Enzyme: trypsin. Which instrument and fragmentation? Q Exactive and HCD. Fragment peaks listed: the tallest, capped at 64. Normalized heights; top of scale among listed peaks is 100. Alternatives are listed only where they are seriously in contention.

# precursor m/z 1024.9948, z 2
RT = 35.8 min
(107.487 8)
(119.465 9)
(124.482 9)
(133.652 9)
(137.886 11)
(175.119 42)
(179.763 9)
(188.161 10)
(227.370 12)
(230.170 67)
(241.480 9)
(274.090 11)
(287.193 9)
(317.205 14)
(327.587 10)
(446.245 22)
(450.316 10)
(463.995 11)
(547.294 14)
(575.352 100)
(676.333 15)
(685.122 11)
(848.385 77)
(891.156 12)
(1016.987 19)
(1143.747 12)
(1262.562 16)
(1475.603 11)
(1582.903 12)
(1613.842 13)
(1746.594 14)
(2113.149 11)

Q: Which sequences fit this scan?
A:
1. (tmt)-SETEGDESPTPDSSLIR | 99%

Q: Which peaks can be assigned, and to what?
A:
- y1+, 175.12
- y5+, 575.35
- b1+, 317.21
- b2+, 446.25
- b3+, 547.29
- b4+, 676.33
- b6+, 848.39
- b10+, 1262.56
- tag ion, 230.17

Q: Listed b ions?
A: b1, b2, b3, b4, b6 and b10.

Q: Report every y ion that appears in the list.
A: y1 and y5.

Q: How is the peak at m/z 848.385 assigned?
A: At m/z 848.385: b6+, corresponding to the first 6 residues (SETEGD), charge 1+.